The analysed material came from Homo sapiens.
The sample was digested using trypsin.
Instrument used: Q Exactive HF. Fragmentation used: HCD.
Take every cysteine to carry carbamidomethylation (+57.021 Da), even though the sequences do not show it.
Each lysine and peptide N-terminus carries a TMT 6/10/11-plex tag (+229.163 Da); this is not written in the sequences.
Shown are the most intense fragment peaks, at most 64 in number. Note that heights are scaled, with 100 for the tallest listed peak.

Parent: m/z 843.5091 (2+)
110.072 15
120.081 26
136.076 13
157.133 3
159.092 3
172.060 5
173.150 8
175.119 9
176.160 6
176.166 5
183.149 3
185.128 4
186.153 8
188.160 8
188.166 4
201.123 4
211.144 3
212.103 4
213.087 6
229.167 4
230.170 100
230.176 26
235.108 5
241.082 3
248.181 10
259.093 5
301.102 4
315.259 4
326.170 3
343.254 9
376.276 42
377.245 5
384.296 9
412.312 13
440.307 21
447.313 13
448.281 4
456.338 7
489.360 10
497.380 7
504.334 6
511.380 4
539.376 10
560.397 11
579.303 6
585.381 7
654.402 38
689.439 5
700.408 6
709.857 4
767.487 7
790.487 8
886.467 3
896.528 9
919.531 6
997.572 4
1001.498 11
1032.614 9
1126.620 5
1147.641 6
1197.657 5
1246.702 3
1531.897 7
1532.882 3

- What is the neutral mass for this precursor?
  Subtract 1.00728 from the m/z and multiply the result by 2: 1685.004 Da.

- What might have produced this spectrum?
  PLVDIETEALK
Match confidence: 99%

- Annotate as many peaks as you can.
  - 230.170: whole tag
- 376.276: y1
- 654.402: b4
- 440.307: b2
- 412.312: a2
- 560.397: y3
- 539.376: b3
- 489.360: y2
- 1032.614: y7
- 896.528: b6
- 790.487: y5
- 767.487: b5
- 919.531: y6
- 1147.641: y8
- 689.439: y4
- 1126.620: b8
- 1197.657: b9
- 511.380: a3
- 997.572: b7
- 1246.702: y9

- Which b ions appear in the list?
  b2, b3, b4, b5, b6, b7, b8 and b9.